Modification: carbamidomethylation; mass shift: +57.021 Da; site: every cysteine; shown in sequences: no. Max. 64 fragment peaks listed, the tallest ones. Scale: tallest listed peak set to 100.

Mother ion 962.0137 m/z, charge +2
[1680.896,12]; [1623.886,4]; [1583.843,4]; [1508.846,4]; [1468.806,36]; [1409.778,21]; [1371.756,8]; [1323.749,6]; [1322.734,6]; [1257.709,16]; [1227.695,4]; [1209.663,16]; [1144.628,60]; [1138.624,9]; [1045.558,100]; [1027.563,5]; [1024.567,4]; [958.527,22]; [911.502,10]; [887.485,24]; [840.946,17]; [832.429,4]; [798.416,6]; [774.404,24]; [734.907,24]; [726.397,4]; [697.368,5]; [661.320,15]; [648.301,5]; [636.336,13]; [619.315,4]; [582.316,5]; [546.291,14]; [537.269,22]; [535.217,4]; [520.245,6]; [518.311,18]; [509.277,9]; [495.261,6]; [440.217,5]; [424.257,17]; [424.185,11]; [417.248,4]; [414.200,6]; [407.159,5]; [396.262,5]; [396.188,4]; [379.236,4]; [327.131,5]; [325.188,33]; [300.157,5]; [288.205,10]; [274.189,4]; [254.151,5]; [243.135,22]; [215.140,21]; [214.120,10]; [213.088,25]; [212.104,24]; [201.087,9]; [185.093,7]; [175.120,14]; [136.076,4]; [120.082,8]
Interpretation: IEPDPNLVSAILDEELR [99%]
Mods: none
Calculated mass: 1921.9997 Da
Precursor error: +6.8 ppm
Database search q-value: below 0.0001
Order taken from the database: I1-E2
Identified fragments:
175.12 → y1
185.09 → int. PD-CO
212.10 → int. PN
213.09 → int. PD
215.14 → a2
243.14 → b2
288.21 → y2
325.19 → int. PNL
327.13 → int. DPN
417.25 → y3
424.19 → int. PDPN
424.26 → int. PNLV
440.22 → int. DPNL
537.27 → int. PDPNL
546.29 → y4
636.34 → int. PDPNLV
648.30 → b6-H2O
661.32 → y5
726.40 → y13-NH3 2+
734.91 → y13 2+
774.40 → y6
832.43 → y15-NH3 2+
840.95 → y15 2+
887.49 → y7
958.53 → y8
1045.56 → y9
1144.63 → y10
1257.71 → y11
1371.76 → y12
1468.81 → y13
1583.84 → y14
1680.90 → y15

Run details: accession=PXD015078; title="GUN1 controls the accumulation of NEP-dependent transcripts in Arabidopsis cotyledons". Sample source (organism): Arabidopsis thaliana. Soluble proteins from ground 6 DAS seedlings in HEPES buffer, short SDS-PAGE, in-gel trypsin digestion; nanoLC on a 40 cm C18 column, 60 min gradient, Q Exactive HF DDA (top 30). Conditions of this sample: strain: Col-0; genotype: wild type; material: seedlings (cotyledons); treatment: none (no lincomycin); time: 6 days after sowing; extract: soluble protein fraction. Proteins were cut into peptides with trypsin.